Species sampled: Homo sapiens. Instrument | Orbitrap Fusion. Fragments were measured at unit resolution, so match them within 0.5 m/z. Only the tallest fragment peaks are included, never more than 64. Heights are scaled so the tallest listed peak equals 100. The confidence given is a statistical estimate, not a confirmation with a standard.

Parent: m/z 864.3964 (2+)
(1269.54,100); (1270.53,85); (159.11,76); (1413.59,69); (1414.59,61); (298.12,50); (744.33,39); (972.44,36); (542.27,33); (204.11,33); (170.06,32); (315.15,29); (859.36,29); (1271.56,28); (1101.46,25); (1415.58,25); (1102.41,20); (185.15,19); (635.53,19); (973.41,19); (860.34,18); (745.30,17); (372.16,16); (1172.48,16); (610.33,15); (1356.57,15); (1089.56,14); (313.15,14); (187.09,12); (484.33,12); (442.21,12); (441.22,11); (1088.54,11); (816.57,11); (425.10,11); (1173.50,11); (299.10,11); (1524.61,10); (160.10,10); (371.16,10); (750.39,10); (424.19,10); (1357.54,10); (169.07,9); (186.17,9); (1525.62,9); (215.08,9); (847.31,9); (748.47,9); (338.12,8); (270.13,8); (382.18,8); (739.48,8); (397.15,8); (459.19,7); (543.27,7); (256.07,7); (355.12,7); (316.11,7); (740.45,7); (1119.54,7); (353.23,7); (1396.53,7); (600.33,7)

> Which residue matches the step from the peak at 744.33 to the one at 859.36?
Spacing 115.03 -> aspartate (D), residue mass 115.03.

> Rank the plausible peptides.
1. WQGSPAELDSDTQGAR[Label:13C(6)15N(4)] - 99%

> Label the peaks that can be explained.
185.15 -> y1 +R[Label:13C(6)15N(4)]; 256.07 -> y2 +A; 313.15 -> y3 +G; 441.22 -> y4 +Q; 542.27 -> y5 +T; 744.33 -> y7 +SD; 859.36 -> y8 +D; 972.44 -> y9 +L; 1101.46 -> y10 +E; 1172.48 -> y11 +A; 1269.54 -> y12 +P; 635.53 -> y12^2; 1356.57 -> y13 +S; 1413.59 -> y14 +G; 315.15 -> b2 +WQ; 372.16 -> b3 +G; 459.19 -> b4 +S; 424.19 -> y4-NH3; 1396.53 -> y14-NH3; 1524.61 -> y15-NH3; 298.12 -> b2-NH3; 355.12 -> b3-NH3; 442.21 -> b4-NH3; 610.33 -> b6-NH3; 739.48 -> b7-NH3; 543.27 -> y5+i; 745.30 -> y7+i; 860.34 -> y8+i; 973.41 -> y9+i; 1102.41 -> y10+i; 1173.50 -> y11+i; 1270.53 -> y12+i; 1357.54 -> y13+i; 1414.59 -> y14+i

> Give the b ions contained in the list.
b2, b3 and b4.

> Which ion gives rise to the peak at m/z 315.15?
The ion observed at m/z 315.15 is b2. It represents the first 2 residues (WQ), charge 1+.

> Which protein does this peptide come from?
Rho GTPase-activating protein 6 (ARHGAP6, O43182), residues 783 to 798.

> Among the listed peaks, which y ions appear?
y1, y2, y3, y4, y5, y7, y8, y9, y10, y11, y12, y13 and y14.